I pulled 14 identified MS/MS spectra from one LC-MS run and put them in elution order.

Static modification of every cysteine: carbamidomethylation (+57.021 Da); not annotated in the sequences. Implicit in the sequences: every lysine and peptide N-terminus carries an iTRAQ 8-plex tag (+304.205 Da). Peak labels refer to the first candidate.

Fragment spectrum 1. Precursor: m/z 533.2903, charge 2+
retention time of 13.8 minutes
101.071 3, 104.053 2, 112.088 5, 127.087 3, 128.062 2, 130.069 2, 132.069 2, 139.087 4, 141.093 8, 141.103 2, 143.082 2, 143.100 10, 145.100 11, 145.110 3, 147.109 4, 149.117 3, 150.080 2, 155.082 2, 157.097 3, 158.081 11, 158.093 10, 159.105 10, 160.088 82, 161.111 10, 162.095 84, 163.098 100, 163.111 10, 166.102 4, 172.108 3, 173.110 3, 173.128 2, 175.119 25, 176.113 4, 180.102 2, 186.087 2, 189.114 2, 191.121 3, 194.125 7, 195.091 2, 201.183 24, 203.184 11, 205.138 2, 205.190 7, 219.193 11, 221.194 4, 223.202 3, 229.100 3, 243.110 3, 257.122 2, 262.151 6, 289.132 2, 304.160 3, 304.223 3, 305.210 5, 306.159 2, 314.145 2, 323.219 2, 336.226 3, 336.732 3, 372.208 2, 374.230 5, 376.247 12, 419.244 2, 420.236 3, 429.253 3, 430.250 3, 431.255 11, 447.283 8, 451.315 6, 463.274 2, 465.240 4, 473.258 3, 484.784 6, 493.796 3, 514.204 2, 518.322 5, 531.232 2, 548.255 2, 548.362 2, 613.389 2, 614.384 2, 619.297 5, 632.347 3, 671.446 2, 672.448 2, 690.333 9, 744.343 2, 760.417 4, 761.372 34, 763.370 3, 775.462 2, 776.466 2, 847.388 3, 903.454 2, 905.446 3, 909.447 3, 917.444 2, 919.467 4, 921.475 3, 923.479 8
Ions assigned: {"175.119": "y1", "306.159": "y2", "548.255": "y4", "619.297": "y5", "690.333": "y6", "376.247": "b1", "447.283": "b2", "518.322": "b3", "760.417": "b5", "158.093": "y1-NH3", "289.132": "y2-NH3", "531.232": "y4-NH3", "101.071": "immonium Q", "104.053": "immonium M", "112.088": "immonium R-NH3", "305.210": "intact tag"}
Possible sequences:
#1 AAANQMR, probability 90%

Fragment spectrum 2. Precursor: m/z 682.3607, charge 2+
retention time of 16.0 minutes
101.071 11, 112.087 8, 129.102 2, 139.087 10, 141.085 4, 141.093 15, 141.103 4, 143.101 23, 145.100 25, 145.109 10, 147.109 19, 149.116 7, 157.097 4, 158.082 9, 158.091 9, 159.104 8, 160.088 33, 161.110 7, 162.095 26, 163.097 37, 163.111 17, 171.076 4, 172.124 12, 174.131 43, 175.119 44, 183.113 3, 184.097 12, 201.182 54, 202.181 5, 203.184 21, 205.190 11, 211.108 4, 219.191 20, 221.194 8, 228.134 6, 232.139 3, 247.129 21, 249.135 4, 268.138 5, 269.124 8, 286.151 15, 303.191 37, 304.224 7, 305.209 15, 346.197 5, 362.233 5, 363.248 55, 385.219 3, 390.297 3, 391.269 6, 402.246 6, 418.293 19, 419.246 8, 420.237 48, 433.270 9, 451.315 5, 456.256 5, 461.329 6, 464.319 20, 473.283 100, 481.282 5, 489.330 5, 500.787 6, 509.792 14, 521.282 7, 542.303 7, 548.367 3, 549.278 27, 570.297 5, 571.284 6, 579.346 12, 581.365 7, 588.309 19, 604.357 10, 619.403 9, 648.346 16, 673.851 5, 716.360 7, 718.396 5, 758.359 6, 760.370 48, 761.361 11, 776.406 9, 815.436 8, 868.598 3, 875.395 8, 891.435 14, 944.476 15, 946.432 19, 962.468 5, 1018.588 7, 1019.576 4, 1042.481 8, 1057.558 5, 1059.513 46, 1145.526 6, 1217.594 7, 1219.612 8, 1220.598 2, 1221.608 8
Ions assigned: {"175.119": "y1", "232.139": "y2", "760.370": "y8", "875.395": "y9", "946.432": "y10", "418.293": "b1", "489.330": "b2", "604.357": "b3", "718.396": "b5", "158.091": "y1-NH3", "390.297": "a1", "461.329": "a2", "673.851": "parent-NH3^2", "101.071": "immonium Q", "112.087": "immonium R-NH3", "305.209": "intact tag"}
Possible sequences:
#1 LADGGATNQGR, probability 90%

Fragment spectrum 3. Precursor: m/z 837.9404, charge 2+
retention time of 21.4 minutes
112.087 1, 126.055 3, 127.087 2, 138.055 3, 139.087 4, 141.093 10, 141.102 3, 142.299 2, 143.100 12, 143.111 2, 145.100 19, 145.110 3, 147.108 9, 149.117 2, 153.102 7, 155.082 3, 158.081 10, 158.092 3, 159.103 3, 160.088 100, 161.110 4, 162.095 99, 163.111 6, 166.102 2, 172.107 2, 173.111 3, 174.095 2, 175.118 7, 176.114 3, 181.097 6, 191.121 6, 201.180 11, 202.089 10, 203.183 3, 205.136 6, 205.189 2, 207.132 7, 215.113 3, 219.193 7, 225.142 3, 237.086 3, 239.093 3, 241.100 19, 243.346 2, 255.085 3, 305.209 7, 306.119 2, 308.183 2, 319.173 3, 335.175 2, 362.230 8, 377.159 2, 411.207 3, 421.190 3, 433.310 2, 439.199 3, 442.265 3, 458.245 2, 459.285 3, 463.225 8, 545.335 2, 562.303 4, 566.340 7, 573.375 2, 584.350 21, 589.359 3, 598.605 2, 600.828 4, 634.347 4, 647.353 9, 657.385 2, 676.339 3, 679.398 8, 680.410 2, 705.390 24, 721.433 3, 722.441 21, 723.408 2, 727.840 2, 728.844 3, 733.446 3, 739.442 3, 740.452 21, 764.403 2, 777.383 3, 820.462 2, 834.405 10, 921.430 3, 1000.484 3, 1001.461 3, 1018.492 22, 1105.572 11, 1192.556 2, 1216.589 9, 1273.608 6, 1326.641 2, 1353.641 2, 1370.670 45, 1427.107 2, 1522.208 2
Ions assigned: {"175.118": "y1", "319.173": "y3", "463.225": "y5", "676.339": "y7", "777.383": "y8", "834.405": "y9", "921.430": "y10", "1018.492": "y11", "1216.589": "y13", "1273.608": "y14", "459.285": "b2", "657.385": "b4", "158.092": "y1-NH3", "215.113": "y2-NH3", "1000.484": "y11-H2O", "1001.461": "y11-NH3", "112.087": "immonium R-NH3"}
Possible sequences:
#1 PGPTPSGTNVGSSGR, probability 90%

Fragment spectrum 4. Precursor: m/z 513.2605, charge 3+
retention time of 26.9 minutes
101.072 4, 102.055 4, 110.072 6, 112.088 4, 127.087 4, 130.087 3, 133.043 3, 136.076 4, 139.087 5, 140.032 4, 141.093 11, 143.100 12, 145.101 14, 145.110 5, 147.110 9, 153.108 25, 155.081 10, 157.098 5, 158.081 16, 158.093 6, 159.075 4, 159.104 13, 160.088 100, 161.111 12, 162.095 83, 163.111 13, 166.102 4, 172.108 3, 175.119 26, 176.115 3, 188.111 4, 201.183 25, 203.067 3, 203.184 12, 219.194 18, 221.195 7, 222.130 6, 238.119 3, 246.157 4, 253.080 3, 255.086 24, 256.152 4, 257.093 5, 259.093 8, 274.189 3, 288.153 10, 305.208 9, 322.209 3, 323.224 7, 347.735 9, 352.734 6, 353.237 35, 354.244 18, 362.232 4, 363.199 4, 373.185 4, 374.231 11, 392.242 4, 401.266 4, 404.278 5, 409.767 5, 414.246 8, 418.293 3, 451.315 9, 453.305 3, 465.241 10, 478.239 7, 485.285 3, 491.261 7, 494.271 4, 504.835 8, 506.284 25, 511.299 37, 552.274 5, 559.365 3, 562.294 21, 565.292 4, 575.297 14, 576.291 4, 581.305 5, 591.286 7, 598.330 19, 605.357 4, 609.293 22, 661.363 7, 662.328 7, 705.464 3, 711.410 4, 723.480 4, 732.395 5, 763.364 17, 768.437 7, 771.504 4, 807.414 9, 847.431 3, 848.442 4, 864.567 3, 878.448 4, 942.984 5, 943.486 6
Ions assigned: {"175.119": "y1", "274.189": "y2", "478.239": "y4", "575.297": "y5", "288.153": "y5^2", "662.328": "y6", "465.241": "b1", "552.274": "b2", "609.293": "b3", "763.364": "b5", "158.093": "y1-NH3", "414.246": "y4-CH4SO", "511.299": "y5-CH4SO", "256.152": "y5-CH4SO^2", "598.330": "y6-CH4SO", "711.410": "y7-CH4SO", "768.437": "y8-CH4SO", "591.286": "b3-H2O", "581.305": "a3", "112.088": "immonium R-NH3", "133.043": "immonium C(cam)"}
Possible sequences:
#1 CSGPGLSPGM[+15.9949]VR, probability 90%

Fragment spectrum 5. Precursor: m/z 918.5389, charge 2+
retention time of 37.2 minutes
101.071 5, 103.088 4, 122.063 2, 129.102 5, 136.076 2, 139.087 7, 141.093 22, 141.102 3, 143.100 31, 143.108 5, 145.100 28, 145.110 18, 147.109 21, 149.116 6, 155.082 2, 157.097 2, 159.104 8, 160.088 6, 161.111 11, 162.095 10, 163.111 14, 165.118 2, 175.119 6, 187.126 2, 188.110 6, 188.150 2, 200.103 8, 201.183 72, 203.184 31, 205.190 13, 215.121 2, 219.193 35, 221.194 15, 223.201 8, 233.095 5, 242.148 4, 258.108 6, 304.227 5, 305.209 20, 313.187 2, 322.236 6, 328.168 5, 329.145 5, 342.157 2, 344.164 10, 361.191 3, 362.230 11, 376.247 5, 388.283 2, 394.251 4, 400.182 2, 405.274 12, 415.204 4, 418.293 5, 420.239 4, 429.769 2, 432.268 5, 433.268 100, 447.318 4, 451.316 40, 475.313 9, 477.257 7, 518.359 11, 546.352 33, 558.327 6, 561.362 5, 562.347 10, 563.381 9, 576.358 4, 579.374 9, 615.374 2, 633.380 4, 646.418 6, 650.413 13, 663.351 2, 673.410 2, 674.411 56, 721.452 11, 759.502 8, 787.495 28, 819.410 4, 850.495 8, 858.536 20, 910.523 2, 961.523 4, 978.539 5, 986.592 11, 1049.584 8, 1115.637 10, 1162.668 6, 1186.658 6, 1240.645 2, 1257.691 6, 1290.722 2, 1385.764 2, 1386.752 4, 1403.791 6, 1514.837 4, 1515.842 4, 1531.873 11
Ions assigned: {"451.316": "y1", "579.374": "y2", "650.413": "y3", "721.452": "y4", "850.495": "y5", "978.539": "y6", "1049.584": "y7", "1162.668": "y8", "1290.722": "y9", "1403.791": "y10", "433.268": "b1", "546.352": "b2", "674.411": "b3", "787.495": "b4", "858.536": "b5", "986.592": "b6", "1115.637": "b7", "1186.658": "b8", "1257.691": "b9", "1385.764": "b10", "561.362": "y2-H2O", "562.347": "y2-NH3", "633.380": "y3-NH3", "961.523": "y6-NH3", "405.274": "a1", "518.359": "a2", "646.418": "a3", "759.502": "a4", "200.103": "AQ internal", "242.148": "LQ internal", "258.108": "QE internal", "313.187": "QLA internal", "329.145": "AQE internal", "400.182": "AQEA internal", "101.071": "immonium Q", "305.209": "intact tag"}
Possible sequences:
#1 QLQLAQEAAQK, probability 99%

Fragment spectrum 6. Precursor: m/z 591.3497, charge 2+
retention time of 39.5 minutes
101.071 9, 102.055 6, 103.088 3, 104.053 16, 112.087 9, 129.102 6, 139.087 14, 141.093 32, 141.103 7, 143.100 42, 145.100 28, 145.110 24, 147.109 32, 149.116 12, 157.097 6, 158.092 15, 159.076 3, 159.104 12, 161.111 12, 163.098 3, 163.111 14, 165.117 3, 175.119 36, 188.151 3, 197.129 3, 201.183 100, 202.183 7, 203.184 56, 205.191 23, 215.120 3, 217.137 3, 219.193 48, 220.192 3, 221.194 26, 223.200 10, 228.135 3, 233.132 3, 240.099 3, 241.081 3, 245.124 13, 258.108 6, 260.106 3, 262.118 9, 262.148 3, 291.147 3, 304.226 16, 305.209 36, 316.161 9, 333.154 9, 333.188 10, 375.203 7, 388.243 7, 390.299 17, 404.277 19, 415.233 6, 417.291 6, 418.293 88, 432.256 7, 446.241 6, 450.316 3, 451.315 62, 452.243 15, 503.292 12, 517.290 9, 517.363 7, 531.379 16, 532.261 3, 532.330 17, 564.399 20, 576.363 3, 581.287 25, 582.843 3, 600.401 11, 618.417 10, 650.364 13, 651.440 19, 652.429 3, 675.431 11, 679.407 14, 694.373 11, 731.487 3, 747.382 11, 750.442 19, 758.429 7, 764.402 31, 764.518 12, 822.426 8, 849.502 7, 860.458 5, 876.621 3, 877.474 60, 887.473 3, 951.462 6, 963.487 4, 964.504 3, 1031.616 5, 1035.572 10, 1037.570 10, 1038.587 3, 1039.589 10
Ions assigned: {"175.119": "y1", "262.148": "y2", "333.188": "y3", "432.256": "y4", "503.292": "y5", "650.364": "y6", "764.402": "y7", "418.293": "b1", "532.330": "b2", "679.407": "b3", "750.442": "b4", "849.502": "b5", "158.092": "y1-NH3", "245.124": "y2-NH3", "316.161": "y3-NH3", "415.233": "y4-NH3", "747.382": "y7-NH3", "390.299": "a1", "582.843": "parent-NH3^2", "333.154": "NFA internal", "112.087": "immonium R-NH3"}
Possible sequences:
#1 LNFAVASR, probability 99%

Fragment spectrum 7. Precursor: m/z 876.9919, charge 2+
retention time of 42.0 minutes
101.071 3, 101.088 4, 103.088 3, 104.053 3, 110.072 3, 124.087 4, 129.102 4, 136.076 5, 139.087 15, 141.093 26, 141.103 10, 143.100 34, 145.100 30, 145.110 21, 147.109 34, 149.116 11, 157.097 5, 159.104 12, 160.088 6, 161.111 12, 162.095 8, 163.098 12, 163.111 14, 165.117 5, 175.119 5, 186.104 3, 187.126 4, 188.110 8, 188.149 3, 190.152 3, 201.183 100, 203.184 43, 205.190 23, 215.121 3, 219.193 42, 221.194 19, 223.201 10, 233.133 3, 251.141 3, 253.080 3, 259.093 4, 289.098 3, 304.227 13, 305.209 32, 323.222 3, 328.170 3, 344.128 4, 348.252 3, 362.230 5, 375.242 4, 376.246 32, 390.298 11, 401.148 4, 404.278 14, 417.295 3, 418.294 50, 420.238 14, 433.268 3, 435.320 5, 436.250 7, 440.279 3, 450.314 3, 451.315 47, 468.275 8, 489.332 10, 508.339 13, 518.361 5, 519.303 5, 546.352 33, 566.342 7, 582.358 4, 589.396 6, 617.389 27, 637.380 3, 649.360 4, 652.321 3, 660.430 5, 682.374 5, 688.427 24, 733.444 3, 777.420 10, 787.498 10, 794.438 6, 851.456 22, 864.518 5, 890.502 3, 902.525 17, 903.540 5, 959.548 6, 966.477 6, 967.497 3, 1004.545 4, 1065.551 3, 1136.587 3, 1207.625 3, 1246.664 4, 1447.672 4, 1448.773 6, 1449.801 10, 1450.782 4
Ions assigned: {"451.315": "y1", "566.342": "y2", "794.438": "y4", "851.456": "y5", "966.477": "y6", "1065.551": "y7", "1136.587": "y8", "1207.625": "y9", "418.294": "b1", "546.352": "b2", "617.389": "b3", "688.427": "b4", "787.498": "b5", "902.525": "b6", "959.548": "b7", "390.298": "a1", "518.361": "a2", "589.396": "a3", "660.430": "a4", "344.128": "PMD internal", "401.148": "DGPM internal", "101.071": "immonium Q", "104.053": "immonium M", "305.209": "intact tag"}
Possible sequences:
#1 LQAAVDGPMDK, probability 99%

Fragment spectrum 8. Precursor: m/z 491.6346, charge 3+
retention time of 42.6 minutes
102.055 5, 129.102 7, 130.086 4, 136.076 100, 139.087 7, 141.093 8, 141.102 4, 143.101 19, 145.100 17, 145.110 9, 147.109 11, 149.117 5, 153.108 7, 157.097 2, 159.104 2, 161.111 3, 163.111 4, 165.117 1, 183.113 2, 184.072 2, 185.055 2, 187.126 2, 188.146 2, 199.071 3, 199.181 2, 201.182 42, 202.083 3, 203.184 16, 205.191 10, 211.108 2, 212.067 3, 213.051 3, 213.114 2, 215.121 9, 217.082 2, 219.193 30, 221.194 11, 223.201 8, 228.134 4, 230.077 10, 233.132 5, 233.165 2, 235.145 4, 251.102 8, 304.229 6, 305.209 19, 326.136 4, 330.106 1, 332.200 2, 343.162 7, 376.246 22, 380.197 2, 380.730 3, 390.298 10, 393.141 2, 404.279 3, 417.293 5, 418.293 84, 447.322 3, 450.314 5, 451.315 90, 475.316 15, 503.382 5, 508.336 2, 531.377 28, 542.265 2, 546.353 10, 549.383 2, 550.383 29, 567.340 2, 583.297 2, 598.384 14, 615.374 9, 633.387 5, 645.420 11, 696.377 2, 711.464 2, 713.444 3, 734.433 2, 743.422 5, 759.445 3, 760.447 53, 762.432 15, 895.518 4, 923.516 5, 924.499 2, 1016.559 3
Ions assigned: {"451.315": "y1", "550.383": "y2", "713.444": "y3", "418.293": "b1", "531.377": "b2", "645.420": "b3", "760.447": "b4", "923.516": "b5", "924.499": "y5-H2O", "743.422": "b4-NH3", "390.298": "a1", "503.382": "a2", "895.518": "a5", "202.083": "ND-CO internal", "228.134": "IN internal", "230.077": "ND internal", "343.162": "IND internal", "393.141": "NDY internal", "136.076": "immonium Y", "305.209": "intact tag"}
Possible sequences:
#1 LINDYVK, probability 98%

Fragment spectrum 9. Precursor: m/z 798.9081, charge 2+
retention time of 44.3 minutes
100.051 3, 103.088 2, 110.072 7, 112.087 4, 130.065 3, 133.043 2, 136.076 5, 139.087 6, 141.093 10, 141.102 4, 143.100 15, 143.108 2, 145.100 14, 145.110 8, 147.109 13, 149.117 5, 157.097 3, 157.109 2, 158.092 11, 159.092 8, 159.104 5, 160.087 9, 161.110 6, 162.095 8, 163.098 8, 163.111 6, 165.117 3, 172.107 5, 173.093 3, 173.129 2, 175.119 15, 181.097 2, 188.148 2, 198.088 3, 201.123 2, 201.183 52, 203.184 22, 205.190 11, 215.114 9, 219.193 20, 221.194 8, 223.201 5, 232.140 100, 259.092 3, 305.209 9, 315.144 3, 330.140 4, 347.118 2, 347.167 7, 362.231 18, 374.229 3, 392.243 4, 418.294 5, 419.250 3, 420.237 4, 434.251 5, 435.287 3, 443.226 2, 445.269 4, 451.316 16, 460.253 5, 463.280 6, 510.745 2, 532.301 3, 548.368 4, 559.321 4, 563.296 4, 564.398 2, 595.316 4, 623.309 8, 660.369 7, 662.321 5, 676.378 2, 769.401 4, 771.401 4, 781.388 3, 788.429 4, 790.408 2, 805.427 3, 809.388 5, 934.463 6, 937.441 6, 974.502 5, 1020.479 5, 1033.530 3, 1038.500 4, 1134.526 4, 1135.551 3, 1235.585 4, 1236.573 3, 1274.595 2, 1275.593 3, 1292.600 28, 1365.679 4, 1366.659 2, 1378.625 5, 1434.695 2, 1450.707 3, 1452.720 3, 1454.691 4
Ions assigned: {"175.119": "y1", "232.140": "y2", "347.167": "y3", "460.253": "y4", "559.321": "y5", "660.369": "y6", "788.429": "y7", "974.502": "y8", "1134.526": "y9", "1235.585": "y10", "362.231": "b1", "463.280": "b2", "623.309": "b3", "809.388": "b4", "937.441": "b5", "1038.500": "b6", "1365.679": "b9", "157.109": "y1-H2O", "158.092": "y1-NH3", "215.114": "y2-NH3", "330.140": "y3-NH3", "443.226": "y4-NH3", "771.401": "y7-NH3", "445.269": "b2-H2O", "1020.479": "b6-H2O", "435.287": "a2", "595.316": "a3", "790.408": "parent-NH3^2", "112.087": "immonium R-NH3", "133.043": "immonium C(cam)", "159.092": "immonium W"}
Possible sequences:
#1 GTCWQTVIDGR, probability 99%

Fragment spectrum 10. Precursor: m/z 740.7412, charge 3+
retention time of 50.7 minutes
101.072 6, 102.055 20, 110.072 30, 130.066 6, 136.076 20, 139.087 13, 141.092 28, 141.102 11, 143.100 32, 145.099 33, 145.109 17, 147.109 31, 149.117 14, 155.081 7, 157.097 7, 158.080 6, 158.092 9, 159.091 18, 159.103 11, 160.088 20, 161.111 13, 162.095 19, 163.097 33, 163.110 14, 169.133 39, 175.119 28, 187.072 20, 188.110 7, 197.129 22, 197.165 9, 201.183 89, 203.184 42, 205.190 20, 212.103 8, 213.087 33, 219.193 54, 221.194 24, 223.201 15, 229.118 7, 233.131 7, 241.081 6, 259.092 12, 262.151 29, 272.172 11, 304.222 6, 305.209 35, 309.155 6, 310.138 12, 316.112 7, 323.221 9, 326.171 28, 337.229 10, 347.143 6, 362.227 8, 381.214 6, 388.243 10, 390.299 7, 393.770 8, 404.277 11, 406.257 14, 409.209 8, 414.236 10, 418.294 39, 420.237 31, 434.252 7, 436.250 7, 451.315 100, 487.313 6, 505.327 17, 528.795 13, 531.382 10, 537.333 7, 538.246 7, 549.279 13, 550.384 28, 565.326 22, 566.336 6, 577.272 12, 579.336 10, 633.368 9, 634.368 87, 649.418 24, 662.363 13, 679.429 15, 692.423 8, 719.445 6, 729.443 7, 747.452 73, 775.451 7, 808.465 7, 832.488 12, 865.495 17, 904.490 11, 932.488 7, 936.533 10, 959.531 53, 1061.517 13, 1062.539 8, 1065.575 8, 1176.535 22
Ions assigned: {"451.315": "y1", "550.384": "y2", "679.429": "y3", "808.465": "y4", "865.495": "y5", "936.533": "y6", "1065.575": "y7", "406.257": "b1", "505.327": "b2", "634.368": "b3", "747.452": "b4", "959.531": "b6", "487.313": "b2-H2O", "729.443": "b4-H2O", "310.138": "PDP internal", "316.112": "GEE internal", "326.171": "IPD internal", "409.209": "PDPV internal", "538.246": "PDPVE internal", "102.055": "immonium E", "305.209": "intact tag"}
Possible sequences:
#1 TVEIPDPVEAGEEVK, probability 99%

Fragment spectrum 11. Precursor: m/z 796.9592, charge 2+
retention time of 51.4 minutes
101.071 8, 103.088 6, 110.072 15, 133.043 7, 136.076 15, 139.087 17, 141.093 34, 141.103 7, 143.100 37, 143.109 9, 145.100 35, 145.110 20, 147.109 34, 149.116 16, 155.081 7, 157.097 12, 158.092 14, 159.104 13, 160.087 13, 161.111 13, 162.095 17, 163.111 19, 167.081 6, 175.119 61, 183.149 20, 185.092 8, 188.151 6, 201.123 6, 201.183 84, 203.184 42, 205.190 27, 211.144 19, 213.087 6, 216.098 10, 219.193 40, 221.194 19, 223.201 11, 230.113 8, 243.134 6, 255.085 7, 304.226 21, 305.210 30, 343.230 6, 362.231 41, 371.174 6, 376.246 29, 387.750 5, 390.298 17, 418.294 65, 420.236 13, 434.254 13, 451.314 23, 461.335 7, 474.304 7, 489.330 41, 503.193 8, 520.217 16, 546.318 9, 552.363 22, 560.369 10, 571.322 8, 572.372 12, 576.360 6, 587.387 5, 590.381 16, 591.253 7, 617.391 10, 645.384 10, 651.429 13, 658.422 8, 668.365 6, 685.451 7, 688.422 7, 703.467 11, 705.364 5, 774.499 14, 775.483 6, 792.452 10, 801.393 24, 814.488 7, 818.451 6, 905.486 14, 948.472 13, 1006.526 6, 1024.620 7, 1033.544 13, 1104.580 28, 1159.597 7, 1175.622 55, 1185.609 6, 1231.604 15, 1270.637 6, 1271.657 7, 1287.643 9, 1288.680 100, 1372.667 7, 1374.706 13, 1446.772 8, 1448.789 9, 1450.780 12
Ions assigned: {"175.119": "y1", "474.304": "y4", "587.387": "y5", "658.422": "y6", "818.451": "y7", "905.486": "y8", "1033.544": "y9", "1104.580": "y10", "1175.622": "y11", "418.294": "b1", "489.330": "b2", "560.369": "b3", "688.422": "b4", "1006.526": "b7", "158.092": "y1-NH3", "390.298": "a1", "461.335": "a2", "101.071": "immonium Q", "133.043": "immonium C(cam)", "305.210": "intact tag"}
Possible sequences:
#1 LAAQSCALSLVR, probability 99%
Probable co-eluting peptide: AITIASQTNCPLYVTK (3+, m/z 796.78): y1 451.314, y2 552.363, b3 590.381, y3 651.429, b4 703.467, b5 774.499

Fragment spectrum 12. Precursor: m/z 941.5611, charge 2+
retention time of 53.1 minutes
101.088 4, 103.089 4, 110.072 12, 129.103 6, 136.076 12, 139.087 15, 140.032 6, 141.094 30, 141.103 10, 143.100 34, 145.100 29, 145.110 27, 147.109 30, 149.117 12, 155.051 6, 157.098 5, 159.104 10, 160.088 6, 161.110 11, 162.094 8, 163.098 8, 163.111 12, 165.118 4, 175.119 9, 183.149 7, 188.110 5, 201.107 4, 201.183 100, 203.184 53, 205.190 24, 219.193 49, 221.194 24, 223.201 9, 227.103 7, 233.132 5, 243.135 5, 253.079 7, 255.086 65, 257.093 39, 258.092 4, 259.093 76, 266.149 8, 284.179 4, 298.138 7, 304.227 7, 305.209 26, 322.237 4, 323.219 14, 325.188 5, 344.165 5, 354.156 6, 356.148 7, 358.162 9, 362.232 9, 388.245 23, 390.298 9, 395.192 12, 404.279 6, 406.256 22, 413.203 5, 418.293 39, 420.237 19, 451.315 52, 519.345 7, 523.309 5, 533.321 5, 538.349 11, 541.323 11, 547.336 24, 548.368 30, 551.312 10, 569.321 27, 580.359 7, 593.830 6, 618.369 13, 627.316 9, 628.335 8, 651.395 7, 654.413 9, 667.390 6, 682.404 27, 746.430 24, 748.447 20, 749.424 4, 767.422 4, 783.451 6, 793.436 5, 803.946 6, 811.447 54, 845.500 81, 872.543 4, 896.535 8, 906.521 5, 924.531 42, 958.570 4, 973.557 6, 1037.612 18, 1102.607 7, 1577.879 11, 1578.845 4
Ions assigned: {"451.315": "y1", "580.359": "y2", "651.395": "y3", "748.447": "y4", "845.500": "y5", "406.256": "b1", "569.321": "b2", "682.404": "b3", "811.447": "b4", "924.531": "b5", "1037.612": "b6", "551.312": "b2-H2O", "793.436": "b4-H2O", "906.521": "b5-H2O", "541.323": "a2", "654.413": "a3", "783.451": "a4", "896.535": "a5", "266.149": "PPA internal", "298.138": "PAE internal", "395.192": "PPAE internal", "136.076": "immonium Y", "305.209": "intact tag"}
Possible sequences:
#1 TYIELLPPAEK, probability 99%

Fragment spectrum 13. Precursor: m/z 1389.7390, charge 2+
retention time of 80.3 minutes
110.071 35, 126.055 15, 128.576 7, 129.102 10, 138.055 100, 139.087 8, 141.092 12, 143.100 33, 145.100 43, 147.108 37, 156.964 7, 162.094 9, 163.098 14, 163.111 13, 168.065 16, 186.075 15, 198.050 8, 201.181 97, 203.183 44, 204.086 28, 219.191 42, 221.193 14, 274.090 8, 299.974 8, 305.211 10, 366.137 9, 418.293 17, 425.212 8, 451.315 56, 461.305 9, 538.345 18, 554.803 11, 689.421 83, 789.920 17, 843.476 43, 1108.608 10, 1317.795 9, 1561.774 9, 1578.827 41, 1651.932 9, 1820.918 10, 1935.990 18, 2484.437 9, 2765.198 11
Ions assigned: {"451.315": "y1", "538.345": "y2", "843.476": "y5", "461.305": "b1", "689.421": "b3", "1108.608": "b7", "1578.827": "b11", "789.920": "b11^2", "1935.990": "b14", "305.211": "intact tag"}
Possible sequences:
#1 RLDFTGNLIEDIEDGTFSK, probability 90%

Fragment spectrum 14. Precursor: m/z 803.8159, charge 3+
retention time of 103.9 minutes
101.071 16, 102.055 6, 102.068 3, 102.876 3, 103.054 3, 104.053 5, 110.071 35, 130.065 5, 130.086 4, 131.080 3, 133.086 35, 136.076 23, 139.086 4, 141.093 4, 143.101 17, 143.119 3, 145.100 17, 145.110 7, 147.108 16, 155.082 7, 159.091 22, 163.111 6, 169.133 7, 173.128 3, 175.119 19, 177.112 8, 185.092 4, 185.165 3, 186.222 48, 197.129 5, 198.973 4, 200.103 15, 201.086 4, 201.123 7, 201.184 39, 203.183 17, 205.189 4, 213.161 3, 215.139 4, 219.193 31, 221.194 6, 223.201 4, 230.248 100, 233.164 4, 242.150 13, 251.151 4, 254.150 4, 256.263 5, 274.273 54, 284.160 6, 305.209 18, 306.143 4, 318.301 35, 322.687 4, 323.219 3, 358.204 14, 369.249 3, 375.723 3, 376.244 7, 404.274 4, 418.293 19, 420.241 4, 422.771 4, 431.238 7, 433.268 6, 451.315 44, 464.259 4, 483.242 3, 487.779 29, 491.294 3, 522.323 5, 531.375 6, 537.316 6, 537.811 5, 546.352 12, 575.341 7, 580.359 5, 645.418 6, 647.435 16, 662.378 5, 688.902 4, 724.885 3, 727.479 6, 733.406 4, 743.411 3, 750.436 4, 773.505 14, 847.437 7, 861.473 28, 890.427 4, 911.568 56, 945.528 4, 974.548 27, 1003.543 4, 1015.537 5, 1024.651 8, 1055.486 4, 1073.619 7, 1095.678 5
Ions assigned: {"175.119": "y1", "727.479": "y6", "911.568": "y8", "1024.651": "y9", "1095.678": "y10", "376.244": "b1", "575.341": "b3", "662.378": "b4", "733.406": "b5", "861.473": "b6", "974.548": "b7", "1073.619": "b8", "101.071": "immonium Q", "305.209": "intact tag"}
Possible sequences:
#1 AQASAQLVIQALPSVLINIR, probability 99%

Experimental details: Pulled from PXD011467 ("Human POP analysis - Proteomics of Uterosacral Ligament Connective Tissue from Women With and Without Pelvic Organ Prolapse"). The sample was obtained from Homo sapiens. The study looks for proteins that differ in uterosacral ligament connective tissue between women with pelvic organ prolapse and control women. Tissue from four prolapse patients and four controls was labelled with iTRAQ, and the labelled samples were pooled and analysed together; candidates were checked by western blot. Conditions of this sample: material: uterosacral ligament connective tissue. The proteins were cleaved with trypsin. Which instrument? Q Exactive.